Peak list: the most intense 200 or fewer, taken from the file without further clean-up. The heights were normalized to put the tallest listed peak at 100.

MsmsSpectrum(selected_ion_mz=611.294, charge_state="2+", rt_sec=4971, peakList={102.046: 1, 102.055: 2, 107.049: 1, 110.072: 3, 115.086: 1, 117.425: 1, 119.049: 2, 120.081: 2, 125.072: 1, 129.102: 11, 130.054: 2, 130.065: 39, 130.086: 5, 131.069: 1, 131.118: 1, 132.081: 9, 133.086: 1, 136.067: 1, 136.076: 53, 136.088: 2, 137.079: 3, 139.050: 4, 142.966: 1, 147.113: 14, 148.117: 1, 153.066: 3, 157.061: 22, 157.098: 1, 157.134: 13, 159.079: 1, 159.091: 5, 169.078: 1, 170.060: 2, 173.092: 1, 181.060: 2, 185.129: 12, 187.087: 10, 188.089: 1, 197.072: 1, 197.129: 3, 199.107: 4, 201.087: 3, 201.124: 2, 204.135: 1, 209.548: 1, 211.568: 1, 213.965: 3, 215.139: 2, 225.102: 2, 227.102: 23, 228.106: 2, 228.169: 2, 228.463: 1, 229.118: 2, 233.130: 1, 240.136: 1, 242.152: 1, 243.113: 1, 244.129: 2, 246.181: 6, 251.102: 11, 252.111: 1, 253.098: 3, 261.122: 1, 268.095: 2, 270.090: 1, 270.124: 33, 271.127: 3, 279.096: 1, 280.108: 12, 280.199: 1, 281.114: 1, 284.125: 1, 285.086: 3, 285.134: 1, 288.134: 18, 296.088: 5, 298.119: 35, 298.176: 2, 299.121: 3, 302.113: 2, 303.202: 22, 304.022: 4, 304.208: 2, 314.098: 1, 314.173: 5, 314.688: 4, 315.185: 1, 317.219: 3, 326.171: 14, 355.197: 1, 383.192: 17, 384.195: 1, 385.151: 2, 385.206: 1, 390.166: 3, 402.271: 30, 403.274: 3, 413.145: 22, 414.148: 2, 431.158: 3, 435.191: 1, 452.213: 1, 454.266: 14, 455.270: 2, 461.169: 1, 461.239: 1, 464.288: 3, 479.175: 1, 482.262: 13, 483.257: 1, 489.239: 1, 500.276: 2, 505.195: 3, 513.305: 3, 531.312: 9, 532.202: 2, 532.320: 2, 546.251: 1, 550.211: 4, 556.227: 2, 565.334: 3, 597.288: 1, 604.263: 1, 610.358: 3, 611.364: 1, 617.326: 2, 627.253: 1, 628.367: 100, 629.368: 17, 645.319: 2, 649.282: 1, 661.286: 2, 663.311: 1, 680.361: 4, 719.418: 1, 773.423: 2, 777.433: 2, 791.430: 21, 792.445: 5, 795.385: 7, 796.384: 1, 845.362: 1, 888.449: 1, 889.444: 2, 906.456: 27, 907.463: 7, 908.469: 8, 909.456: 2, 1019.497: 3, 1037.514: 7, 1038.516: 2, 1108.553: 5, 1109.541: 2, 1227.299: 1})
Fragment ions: 102.06 a1; 129.10 y1-H2O; 130.09 y1-NH3; 136.08 immonium Y; 137.08 immonium Y 13C; 147.11 y1; 148.12 y1 13C; 157.10 VG internal; 159.09 immonium W; 199.11 PE-CO internal; 201.12 EV-CO internal; 227.10 PE internal; 228.11 PE internal 13C; 228.17 y2-H2O; 229.12 EV internal; 233.13 YP-CO internal; 246.18 y2; 251.10 DY-CO internal; 261.12 YP internal; 279.10 DY internal; 288.13 a2; 298.12 b2-H2O; 299.12 b2-H2O 13C; 302.11 WD internal; 303.20 y3; 304.21 y3 13C; 314.69 y6²⁺; 326.17 PEV internal; 383.19 PEVG internal; 384.20 PEVG internal 13C; 385.21 EVGV internal; 390.17 YPE internal; 402.27 y4; 403.27 y4 13C; 413.15 b3-H2O; 414.15 b3-H2O 13C; 431.16 b3; 482.26 PEVGV internal; 505.20 DYPE internal; 513.31 y5-H2O; 531.31 y5; 532.32 y5 13C; 628.37 y6; 629.37 y6 13C; 773.42 y7-H2O; 791.43 y7; 888.45 y8-H2O; 906.46 y8; 907.46 y8 13C; 908.47 y8 13C2
Candidate sequences:
- EWDYPEVGVK, very high
PTMs: none
Monoisotopic mass: 1220.5714 Da
Bonds covered: 8 of 9
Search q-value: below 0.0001
From protein: Saccharopine dehydrogenase (LYS1, A0AAI8QG28)
Measured neutral mass: 1220.573 Da
Order taken from the database: E1-W2

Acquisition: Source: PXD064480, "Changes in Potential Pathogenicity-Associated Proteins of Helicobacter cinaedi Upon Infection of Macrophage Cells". The specimen is from Helicobacter cinaedi CCUG 18818 = ATCC BAA-847. Conditions of this sample: strain: ATCC BAA-847. The digestion used trypsin. MS instrument: Q Exactive HF.